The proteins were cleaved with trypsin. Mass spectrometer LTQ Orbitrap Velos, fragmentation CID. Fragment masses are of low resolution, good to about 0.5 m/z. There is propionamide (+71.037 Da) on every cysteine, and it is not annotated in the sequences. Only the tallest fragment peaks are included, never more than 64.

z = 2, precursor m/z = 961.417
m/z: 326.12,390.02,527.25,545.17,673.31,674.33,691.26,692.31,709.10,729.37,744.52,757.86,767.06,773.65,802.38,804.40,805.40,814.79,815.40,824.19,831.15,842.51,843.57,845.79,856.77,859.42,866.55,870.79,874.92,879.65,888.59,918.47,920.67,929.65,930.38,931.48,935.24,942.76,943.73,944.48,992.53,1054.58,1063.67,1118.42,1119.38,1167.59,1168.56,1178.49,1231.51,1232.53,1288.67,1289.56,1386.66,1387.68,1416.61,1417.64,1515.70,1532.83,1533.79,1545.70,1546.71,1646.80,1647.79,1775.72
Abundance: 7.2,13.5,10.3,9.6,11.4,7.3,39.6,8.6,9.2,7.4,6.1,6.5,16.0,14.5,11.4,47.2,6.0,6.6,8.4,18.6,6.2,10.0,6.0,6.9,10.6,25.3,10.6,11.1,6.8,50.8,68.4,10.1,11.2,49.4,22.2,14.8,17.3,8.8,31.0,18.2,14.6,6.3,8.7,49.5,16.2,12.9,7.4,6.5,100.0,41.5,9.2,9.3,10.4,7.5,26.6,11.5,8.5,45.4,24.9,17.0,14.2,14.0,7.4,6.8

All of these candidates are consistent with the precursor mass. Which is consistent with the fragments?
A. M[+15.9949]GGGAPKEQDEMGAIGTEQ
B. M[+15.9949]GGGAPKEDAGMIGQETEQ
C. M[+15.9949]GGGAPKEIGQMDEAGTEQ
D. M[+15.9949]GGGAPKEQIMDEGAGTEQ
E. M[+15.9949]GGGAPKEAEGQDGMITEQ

M[+15.9949]GGGAPKEDAGMIGQETEQ, option B.

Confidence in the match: 0.99
Assigned peaks: [(1231.51, "b13+"), (1118.42, "b12+"), (804.40, "y7+"), (1532.83, "y14+"), (1232.53, "b13+ M+1"), (691.26, "y6+"), (1416.61, "b15+"), (859.42, "b9+ or y17++"), (1533.79, "y14+ M+1"), (930.38, "b10+"), (1545.70, "b16+"), (1119.38, "b12+ M+1"), (767.06, "y14++"), (931.48, "b10+ M+1"), (992.53, "y9+"), (1546.71, "b16+ M+1"), (1646.80, "b17+"), (390.02, "b5+"), (673.31, "y6-H2O+"), (802.38, "y15++"), (918.47, "y8-NH3+"), (1289.56, "y12-H2O+"), (1288.67, "b14+"), (1063.67, "y10+"), (692.31, "y6+ M+1"), (1515.70, "y14-NH3+"), (1647.79, "b17+ M+1"), (1775.72, "b18+"), (757.86, "y14-H2O++"), (1178.49, "y11+"), (831.15, "y16++"), (744.52, "b8+"), (805.40, "y7+ M+1")]